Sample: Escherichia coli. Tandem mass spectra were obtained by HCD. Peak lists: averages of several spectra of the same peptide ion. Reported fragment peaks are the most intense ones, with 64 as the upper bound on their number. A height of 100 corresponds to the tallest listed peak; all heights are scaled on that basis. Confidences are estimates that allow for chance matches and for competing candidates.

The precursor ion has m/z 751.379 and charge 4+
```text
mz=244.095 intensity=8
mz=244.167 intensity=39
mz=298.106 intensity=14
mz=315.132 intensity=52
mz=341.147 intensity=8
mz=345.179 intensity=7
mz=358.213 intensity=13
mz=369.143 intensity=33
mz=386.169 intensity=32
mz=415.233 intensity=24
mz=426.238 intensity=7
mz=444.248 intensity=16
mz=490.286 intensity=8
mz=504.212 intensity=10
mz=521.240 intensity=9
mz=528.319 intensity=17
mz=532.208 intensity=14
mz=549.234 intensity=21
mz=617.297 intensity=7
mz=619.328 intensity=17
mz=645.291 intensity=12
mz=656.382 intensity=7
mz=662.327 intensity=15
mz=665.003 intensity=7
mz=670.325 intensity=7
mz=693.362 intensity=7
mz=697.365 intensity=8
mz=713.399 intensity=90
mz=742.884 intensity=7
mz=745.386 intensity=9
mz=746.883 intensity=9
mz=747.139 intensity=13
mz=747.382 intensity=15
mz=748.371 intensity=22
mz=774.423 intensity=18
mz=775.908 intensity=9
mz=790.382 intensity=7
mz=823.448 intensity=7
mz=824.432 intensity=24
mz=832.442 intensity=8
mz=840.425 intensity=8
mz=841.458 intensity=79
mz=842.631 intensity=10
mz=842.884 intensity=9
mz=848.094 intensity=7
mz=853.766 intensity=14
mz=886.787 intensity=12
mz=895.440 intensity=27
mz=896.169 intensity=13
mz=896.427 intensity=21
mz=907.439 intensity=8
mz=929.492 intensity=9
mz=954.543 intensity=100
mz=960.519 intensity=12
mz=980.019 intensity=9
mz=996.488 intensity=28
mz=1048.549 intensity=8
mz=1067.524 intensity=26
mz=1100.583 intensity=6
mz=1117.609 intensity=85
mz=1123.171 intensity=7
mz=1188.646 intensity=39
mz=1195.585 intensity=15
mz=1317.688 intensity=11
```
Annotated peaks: 490.286 is y4, 619.328 is y5 +E, 748.371 is y6 +E, 895.440 is y7 +F, 996.488 is y8 +T, 1067.524 is y9 +A, 1195.585 is y10 +Q, 775.908 is y14++, 832.442 is y15++ +I, 929.492 is y17++ +GH, 980.019 is y18++ +T, 1048.549 is y19++ +H, 853.766 is y22+++ +YYH, 886.787 is y23+++ +V, 697.365 is y24++++ +K, 345.179 is b3 +TDK, 444.248 is b4 +V, 907.439 is b7 +YYH, 670.325 is b11++, 840.425 is b15++, 823.448 is y15-H2O++, 426.238 is b4-H2O, 746.883 is parent-H2O++++, 747.139 is parent-H2O++++ 13C, 747.382 is parent-H2O++++ 13C2
Interpretation: TDKVYYHHTGHIGGIKQATFEEMIAR
Confidence: almost certain
Modified residues: none
Molecular formula: C134H204N38O39S
Backbone bonds with an ion: 16 of 25
From protein: Large ribosomal subunit protein uL13 (rplM, P0AA10)